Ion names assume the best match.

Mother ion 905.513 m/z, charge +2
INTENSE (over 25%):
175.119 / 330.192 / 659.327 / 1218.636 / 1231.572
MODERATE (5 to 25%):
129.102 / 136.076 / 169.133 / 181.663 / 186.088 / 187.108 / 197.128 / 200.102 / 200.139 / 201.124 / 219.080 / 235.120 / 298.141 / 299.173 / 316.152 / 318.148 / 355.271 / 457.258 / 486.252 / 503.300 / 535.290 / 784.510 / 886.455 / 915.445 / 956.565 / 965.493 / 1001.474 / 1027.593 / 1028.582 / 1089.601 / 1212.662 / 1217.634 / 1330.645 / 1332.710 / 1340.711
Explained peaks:
| m/z | ion |
|---|---|
| 175.12 | y1 |
| 784.51 | y7 |
| 956.57 | y9 |
| 1027.59 | y10 |
| 1212.66 | y12 |
| 1340.71 | y13 |
| 355.27 | b3 |
Call: KLLDQGQAGDNVGLLLR (confidence 90%)
PTMs: none | Molecular formula: C78H136N24O25 | Calculated mass: 1809.0108 Da | Share of listed intensity explained: 15% | Bond coverage: 7 of 16 | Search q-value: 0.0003 | Protein match: Elongation factor Tu (tuf, P9WNN1) | Location: 266-282 | Taxon: Mycobacterium tuberculosis | Neutral mass: 1809.011 Da

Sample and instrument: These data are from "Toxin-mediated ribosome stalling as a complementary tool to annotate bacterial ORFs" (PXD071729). Source species: Mycobacterium tuberculosis H37Rv. Digestion protease: trypsin. Acquisition instrument: Orbitrap Eclipse.